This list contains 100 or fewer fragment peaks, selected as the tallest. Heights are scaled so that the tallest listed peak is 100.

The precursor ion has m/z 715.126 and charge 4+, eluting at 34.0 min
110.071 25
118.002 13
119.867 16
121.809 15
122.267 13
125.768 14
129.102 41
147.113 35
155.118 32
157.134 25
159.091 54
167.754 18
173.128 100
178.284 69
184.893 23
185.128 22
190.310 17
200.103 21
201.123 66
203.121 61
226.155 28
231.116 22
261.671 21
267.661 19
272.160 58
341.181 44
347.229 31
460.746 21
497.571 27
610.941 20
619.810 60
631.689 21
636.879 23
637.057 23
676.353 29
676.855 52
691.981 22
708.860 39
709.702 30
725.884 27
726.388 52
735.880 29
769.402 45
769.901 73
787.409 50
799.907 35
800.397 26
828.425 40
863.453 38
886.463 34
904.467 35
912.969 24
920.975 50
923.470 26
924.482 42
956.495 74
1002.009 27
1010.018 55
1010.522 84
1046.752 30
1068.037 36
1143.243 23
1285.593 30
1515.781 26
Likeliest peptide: SLAINPKDPPTWSVLAGHSHTVSDSIK
Chance of being right: 0.90
Close rivals: none
Modifications: none
Calculated mass: 2856.4770 Da
Intensity explained: 40%
Bond coverage: 11 of 26
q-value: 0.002
Species: Homo sapiens
Residues whose order the peaks leave open: S1-L2, I4-D8, T11-W12, A16-S19, H20-D24, S25-I26
Peaks accounted for:
imm. H	110.071
y_1-H2O	129.102
y_1	147.113
imm. W	159.091
a_2	173.128
b_2	201.123
b_3	272.160
PKD internal	341.181
y_3	347.229
y_12^2+	619.810
y_13^2+	676.353
y_14^2+	725.884
y_15^2+	769.402
y_15^2+ iso1	769.901
y_8	886.463
b_26^3+	904.467
y_17^2+	912.969
y_19^2+	1010.018
y_19^2+ iso1	1010.522

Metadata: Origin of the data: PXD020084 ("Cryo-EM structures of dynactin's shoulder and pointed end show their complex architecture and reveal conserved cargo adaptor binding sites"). Sample source (organism): Homo sapiens. Sample conditions: run type: fraction series; material: purified dynactin complex from brain; treatment: BS3 crosslinking; dose: 1.5 mM BS3; time: 2 hours crosslinking at 4 °C; extract: peptide size exclusion crosslink enrichment; fraction: SEC fraction 9. Peptides were produced with trypsin as the protease. Spectrometer: Orbitrap Fusion Lumos.